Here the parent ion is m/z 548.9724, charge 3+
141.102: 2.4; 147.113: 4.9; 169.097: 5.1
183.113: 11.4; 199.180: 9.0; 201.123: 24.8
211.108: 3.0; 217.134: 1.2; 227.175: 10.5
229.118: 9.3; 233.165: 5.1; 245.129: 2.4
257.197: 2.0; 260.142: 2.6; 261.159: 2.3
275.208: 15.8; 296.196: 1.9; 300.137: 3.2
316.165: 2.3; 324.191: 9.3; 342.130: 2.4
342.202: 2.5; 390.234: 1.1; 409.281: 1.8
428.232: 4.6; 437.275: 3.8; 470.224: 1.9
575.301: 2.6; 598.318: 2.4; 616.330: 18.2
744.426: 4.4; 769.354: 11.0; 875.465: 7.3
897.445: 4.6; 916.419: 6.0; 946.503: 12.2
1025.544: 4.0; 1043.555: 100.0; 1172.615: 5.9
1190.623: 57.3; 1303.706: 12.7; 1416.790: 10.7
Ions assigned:
147.11: y1
275.21: y2
390.23: y3
260.14: y4++
616.33: y5
744.43: y6
875.47: y7
946.50: y8
1043.56: y9
1190.62: y10
1303.71: y11
1416.79: y12
229.12: b2
342.20: b3
257.20: y2-H2O
598.32: y5-H2O
1025.54: y9-H2O
1172.62: y10-H2O
211.11: b2-H2O
324.19: b3-H2O
437.28: b4-H2O
201.12: a2
141.10: PA-CO internal
169.10: PA internal
199.18: LL-CO internal
217.13: FP-CO internal
227.18: LL internal
233.17: LF-CO internal
245.13: FP internal
261.16: LF internal
300.14: PAM internal
316.17: FPA internal
342.13: PED internal
428.23: PAMK internal
470.22: KPED internal
Ranking:
1) EVLLFPAMKPEDKK | 99%
Chemical formula: C76H125N17O21S
Calculated monoisotopic mass: 1643.8957 Da
Explained intensity: 90%
Cleavages seen: 12 of 13
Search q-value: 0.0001
Neutral mass: 1643.895 Da

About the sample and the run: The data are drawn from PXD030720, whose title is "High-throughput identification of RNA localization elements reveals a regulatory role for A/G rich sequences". The sample was sourced from Mus musculus. Experimental condition: material: RNA pull-down eluate from differentiated neuronal cell lysate; extract: desthiobiotinylated RNA affinity purification. Peptides were produced with trypsin as the protease. The mass spectrometer used for acquisition was Q Exactive HF. Charge deconvolution was applied to those fragments whose charge was readable.